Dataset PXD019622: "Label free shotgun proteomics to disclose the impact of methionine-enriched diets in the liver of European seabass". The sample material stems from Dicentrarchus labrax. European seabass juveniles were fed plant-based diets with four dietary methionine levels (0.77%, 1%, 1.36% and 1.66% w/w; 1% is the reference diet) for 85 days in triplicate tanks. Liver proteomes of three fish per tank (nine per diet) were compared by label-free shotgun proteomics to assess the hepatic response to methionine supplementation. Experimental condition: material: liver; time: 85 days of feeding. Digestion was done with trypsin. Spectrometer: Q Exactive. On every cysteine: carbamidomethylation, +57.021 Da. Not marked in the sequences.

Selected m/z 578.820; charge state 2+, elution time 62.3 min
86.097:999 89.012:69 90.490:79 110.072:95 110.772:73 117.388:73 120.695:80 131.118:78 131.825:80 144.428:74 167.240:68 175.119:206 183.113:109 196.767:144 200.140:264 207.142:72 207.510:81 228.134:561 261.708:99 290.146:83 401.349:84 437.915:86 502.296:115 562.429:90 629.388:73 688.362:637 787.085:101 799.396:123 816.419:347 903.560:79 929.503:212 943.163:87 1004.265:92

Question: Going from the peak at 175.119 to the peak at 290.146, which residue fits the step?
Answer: The peaks are 115.027 apart, matching aspartate (D) with residue mass 115.027.

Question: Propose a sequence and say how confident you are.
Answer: INLQGEIVDR (prob. 99%)

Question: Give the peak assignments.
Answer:
y1	175.119
y2	290.146
y4	502.296
y6	688.362
y7	816.419
y8	929.503
b2	228.134
y7-NH3	799.396
a2	200.140
imm L/I	86.097

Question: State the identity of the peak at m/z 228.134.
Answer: You are looking at b2 at m/z 228.134, which corresponds to the first 2 residues (IN), charge 1+.